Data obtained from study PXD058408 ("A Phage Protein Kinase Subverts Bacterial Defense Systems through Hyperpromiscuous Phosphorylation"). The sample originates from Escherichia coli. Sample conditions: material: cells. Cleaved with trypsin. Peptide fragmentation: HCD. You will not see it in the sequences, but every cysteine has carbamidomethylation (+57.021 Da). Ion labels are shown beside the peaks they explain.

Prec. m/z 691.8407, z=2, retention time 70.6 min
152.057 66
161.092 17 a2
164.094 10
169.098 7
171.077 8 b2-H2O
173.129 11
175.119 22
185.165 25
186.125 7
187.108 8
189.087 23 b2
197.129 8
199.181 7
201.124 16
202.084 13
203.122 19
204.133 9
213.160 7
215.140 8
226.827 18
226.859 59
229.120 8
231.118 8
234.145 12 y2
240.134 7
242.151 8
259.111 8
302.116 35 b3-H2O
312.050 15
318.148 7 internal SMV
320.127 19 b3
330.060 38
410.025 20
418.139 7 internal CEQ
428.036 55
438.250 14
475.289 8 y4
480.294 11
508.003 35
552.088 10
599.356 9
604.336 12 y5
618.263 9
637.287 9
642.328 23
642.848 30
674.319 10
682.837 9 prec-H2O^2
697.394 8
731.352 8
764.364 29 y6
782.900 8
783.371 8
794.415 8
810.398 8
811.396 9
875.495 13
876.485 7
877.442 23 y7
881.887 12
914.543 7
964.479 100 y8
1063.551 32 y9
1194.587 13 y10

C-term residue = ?
Lysine, written K.

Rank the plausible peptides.
TSMVSLCEQLSK - 0.99